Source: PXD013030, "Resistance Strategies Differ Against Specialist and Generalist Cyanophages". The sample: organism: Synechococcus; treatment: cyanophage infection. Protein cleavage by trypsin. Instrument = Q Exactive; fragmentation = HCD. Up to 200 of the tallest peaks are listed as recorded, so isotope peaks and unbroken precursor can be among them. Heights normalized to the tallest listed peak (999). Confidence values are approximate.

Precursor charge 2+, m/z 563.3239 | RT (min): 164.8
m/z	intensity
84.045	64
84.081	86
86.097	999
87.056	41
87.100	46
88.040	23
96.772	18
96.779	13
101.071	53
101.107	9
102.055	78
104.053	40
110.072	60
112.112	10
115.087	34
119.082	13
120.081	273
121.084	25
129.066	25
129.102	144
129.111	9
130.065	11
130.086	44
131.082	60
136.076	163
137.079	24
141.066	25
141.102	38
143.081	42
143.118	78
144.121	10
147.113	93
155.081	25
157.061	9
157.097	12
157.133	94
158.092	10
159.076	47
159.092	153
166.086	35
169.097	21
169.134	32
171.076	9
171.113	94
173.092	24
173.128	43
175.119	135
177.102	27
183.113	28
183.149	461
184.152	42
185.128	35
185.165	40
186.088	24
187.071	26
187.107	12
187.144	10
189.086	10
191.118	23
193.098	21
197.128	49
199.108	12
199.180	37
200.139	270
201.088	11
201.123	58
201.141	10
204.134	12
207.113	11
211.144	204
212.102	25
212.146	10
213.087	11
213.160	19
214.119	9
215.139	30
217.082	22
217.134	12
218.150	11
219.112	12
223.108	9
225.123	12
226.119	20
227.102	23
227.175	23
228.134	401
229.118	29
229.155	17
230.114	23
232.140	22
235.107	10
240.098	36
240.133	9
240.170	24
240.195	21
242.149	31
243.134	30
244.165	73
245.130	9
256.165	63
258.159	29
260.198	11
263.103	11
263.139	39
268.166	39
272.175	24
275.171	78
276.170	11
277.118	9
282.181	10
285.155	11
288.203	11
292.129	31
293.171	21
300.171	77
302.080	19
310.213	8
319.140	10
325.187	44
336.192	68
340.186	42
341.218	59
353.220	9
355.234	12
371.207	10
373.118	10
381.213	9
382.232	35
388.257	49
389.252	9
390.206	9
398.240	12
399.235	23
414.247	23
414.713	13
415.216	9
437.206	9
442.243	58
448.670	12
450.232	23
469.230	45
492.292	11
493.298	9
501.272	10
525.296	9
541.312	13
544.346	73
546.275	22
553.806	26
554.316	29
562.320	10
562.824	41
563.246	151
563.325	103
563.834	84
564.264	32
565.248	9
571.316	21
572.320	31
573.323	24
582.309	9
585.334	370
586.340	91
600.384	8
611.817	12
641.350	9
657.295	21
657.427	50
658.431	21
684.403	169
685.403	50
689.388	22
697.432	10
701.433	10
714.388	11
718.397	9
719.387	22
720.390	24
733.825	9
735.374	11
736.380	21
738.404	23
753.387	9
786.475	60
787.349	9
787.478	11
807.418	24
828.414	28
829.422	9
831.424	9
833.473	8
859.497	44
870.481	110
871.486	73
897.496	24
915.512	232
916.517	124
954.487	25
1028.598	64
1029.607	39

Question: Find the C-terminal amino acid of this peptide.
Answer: It is lysine (K).

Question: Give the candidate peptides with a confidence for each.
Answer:
* PIEEIGVIGAK | 0.90

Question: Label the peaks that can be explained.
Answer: Imm-E-H2O 84.045, Imm-K-NH3 84.081, Imm-L/I 86.097, Imm-L/I isotope 87.100, Imm-K 101.107, Imm-E 102.055, y1-H2O+ 129.102, y1-NH3+ 130.086, y1+ 147.113, a2+ 183.149, a2+ isotope 184.152, y2-H2O+ 200.139, y2-NH3+ 201.123, y2-H2O+ isotope 201.141, b2+ 211.144, b2+ isotope 212.146, y2+ 218.150, internal IGA 242.149, y5++ 244.165, y3+ 275.171, b3+ 340.186, internal VIGA 341.218, y4+ 388.257, b4+ 469.230, y6+ 544.346, parent-H2O++ 554.316, parent++ 563.325, b5+ 582.309, y7+ 657.427, y7+ isotope 658.431, b7-H2O+ 720.390, b7+ 738.404, y8+ 786.475, y8+ isotope 787.478, b8-H2O+ 833.473, y9-H2O+ 897.496, y9+ 915.512, y9+ isotope 916.517, y10+ 1028.598, y10+ isotope 1029.607

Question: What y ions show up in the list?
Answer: y1, y2, y3, y4, y5, y6, y7, y8, y9 and y10.

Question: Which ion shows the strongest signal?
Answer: The annotation at m/z 86.097 is Imm-L/I, which stands for the immonium ion of leucine or isoleucine.

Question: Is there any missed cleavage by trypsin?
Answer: None present.

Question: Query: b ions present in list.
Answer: b2, b3, b4, b5 and b7.